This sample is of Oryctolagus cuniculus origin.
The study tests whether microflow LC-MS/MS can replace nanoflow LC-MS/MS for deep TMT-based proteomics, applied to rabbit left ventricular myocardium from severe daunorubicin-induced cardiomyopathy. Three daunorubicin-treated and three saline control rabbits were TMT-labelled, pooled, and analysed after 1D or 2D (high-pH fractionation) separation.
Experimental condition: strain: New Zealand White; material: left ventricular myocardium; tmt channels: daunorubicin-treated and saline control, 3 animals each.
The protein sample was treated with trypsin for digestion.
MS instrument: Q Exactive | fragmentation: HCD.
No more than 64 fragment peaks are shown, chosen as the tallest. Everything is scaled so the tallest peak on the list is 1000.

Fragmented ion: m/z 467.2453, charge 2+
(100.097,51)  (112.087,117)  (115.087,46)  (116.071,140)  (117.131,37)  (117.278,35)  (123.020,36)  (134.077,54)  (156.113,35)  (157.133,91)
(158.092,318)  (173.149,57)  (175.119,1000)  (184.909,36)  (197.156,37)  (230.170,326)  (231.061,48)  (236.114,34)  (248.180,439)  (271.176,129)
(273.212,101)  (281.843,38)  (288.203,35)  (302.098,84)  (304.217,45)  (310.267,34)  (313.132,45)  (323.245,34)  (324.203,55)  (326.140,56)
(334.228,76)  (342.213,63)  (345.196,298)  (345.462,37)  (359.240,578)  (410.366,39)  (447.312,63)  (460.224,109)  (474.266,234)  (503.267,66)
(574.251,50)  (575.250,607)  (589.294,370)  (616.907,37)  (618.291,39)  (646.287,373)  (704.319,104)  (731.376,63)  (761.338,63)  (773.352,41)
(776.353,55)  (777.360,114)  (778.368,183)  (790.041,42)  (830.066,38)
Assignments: 175.119: y1; 575.250: b5; 359.240: y3; 646.287: b6; 158.092: y1-NH3; 474.266: y4; 271.176: y2-NH3; 112.087: imm. R-NH3; 460.224: b4; 342.213: y3-NH3; 618.291: a6; 288.203: y2
Possible peptides: {"QALM(+15.99)DAIR": "highly likely, 90%"}
PTMs: oxidation on M4; Formula: C38H68N12O13S; Calculated mass: 932.4750 Da; Matched intensity: 49%; Protein's organism: Oryctolagus cuniculus; Precursor neutral mass: 932.476 Da